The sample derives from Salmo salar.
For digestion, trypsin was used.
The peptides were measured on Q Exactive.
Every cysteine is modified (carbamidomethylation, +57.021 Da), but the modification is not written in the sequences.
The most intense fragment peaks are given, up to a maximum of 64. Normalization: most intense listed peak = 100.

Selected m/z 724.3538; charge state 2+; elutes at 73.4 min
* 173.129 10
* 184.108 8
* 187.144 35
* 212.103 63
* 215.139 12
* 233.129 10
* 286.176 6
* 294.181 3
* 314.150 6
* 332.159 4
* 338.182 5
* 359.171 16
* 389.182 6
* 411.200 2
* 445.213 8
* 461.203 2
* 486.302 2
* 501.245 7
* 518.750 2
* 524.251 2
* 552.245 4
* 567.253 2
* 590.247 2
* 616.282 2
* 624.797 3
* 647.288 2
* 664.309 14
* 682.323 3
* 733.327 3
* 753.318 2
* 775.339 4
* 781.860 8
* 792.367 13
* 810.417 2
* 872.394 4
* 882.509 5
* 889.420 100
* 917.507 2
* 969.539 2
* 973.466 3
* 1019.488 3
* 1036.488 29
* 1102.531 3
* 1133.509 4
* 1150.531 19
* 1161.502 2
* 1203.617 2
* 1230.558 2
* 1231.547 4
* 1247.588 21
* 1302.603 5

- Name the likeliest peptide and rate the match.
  {"VTPNFPQYYYR": "99%"}

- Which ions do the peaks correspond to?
  338.182 is y2, 501.245 is y3, 664.309 is y4, 792.367 is y5, 889.420 is y6, 445.213 is y6^2, 1036.488 is y7, 518.750 is y7^2, 1150.531 is y8, 1247.588 is y9, 647.288 is y4-17, 775.339 is y5-17, 872.394 is y6-17, 1133.509 is y8-17, 567.253 is y8-17^2, 1230.558 is y9-17, 173.129 is a2, 184.108 is PN-28 internal, 212.103 is PN internal, 359.171 is PNF internal, 389.182 is PQY internal, 552.245 is PQYY internal

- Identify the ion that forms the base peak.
  m/z 889.420: y6, the last 6 residues (PQYYYR), charge 1+.